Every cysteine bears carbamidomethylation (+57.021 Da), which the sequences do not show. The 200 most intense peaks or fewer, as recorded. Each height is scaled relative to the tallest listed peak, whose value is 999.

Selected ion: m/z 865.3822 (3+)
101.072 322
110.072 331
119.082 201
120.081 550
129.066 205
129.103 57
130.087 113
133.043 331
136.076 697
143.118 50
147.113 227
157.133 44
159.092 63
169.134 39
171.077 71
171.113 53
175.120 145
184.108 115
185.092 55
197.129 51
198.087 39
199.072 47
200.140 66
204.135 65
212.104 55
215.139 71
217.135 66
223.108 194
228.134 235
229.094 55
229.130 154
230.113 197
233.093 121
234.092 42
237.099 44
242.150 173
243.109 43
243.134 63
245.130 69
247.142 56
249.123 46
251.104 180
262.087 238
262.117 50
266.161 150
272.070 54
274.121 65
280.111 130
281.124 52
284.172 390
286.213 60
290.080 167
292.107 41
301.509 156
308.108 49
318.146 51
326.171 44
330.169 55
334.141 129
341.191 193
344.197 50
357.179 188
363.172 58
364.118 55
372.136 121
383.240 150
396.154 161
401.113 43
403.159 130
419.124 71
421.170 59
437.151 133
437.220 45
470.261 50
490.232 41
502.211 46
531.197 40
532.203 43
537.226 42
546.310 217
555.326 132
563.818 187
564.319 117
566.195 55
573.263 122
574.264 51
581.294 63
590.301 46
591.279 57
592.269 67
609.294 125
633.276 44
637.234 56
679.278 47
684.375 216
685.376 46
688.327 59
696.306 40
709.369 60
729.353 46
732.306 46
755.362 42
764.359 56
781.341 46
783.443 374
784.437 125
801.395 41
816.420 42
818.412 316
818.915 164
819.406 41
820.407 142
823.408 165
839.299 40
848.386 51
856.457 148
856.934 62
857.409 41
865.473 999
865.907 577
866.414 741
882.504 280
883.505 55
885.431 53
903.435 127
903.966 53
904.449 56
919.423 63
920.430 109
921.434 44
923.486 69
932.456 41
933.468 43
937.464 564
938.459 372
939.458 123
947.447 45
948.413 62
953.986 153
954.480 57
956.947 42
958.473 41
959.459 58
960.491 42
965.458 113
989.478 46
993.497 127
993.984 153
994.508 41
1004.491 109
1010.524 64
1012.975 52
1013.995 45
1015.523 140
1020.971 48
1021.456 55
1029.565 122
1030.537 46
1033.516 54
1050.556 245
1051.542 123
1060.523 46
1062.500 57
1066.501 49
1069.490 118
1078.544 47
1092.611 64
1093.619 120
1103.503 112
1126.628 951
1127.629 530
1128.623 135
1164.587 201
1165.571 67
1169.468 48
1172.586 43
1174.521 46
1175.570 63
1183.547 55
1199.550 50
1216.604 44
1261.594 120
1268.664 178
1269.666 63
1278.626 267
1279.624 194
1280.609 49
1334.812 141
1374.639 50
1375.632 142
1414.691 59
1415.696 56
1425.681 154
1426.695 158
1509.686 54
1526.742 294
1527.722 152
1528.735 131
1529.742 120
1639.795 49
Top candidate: GATCFECEITFNNINNYYVHK (prob. 99%)
Mods: only the fixed ones | Elemental formula: C114H164N30O36S2 | Source protein: Zinc finger protein ZFPM1 (ZFPM1, A0A8V0XXX3) | Residues: 627-647 | Neutral mass: 2593.125 Da | Order taken from the database: G1-A2, C4-E8
Ion assignments: 101.072 a2; 110.072 Imm-H; 120.081 Imm-F; 129.066 b2; 129.103 y1-H2O; 130.087 y1-NH3; 133.043 Imm-C(cam); 136.076 Imm-Y; 147.113 y1; 212.104 b3-H2O; 230.113 b3; 266.161 y2-H2O; 284.172 y2; 372.136 b4-H2O; 383.240 y3; 401.113 ECE-H2O internal; 419.124 ECE internal; 437.151 CFE internal; 546.310 y4; 566.195 FECE internal; 709.369 y5; 755.362 y12-NH3(2+); 820.407 y13(2+); 823.408 y6; 920.430 y7-NH3; 921.434 y7-NH3 isotope; 937.464 y7; 938.459 y7 isotope; 939.458 y7 2nd isotope; 1020.971 y16-NH3(2+); 1033.516 y8-NH3; 1050.556 y8; 1164.587 y9; 1169.468 b10; 1174.521 y18-NH3(2+); 1261.594 y10-NH3; 1278.626 y10; 1279.624 y10 isotope; 1425.681 y11; 1426.695 y11 isotope; 1526.742 y12; 1639.795 y13

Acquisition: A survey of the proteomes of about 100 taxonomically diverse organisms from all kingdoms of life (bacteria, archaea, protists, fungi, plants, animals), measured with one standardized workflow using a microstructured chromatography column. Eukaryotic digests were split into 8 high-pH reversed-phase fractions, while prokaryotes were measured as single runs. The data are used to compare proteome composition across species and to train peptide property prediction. Conditions of this sample: organism: Gallus gallus; fraction: high-pH fraction 7. Enzyme used for proteolysis: trypsin. MS2 spectra: HCD, acquired on Q Exactive.